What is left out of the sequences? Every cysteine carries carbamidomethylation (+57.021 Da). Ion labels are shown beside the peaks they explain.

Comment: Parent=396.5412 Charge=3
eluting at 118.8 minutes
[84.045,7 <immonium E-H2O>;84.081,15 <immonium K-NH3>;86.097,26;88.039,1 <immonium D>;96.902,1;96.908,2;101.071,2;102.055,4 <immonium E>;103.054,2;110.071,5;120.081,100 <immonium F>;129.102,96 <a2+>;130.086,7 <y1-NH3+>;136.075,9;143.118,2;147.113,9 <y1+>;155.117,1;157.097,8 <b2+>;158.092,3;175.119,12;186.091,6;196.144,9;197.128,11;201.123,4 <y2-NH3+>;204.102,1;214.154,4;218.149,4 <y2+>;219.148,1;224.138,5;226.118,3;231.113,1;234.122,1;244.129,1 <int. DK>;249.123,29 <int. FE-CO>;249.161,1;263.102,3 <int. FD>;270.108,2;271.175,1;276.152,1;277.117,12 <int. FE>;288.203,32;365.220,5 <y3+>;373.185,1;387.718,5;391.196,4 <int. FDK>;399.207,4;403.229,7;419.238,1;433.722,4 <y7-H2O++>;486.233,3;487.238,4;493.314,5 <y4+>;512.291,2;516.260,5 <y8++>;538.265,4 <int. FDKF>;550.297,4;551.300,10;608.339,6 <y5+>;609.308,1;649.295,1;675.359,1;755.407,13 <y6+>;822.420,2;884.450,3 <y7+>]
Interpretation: GVFEFDKFAK
Certainty: 99%
Theoretical neutral mass: 1186.6023 Da
Explained intensity: 64%
Backbone bonds with an ion: 8 of 9
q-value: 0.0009
Residues the ladder does not order: G1-V2

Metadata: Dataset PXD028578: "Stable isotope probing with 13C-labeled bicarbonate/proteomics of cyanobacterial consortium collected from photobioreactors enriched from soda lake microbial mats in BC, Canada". Sample details: organism: cyanobacterial consortium (Candidatus Phormidium alkaliphilum with heterotrophic bacteria); material: cell pellet; treatment: 13C-bicarbonate (2% 13C); setting: stirred photobioreactor, 16:8 h light:dark. Proteins were subjected to digestion with trypsin. Instrument: Q Exactive (fragmentation by HCD).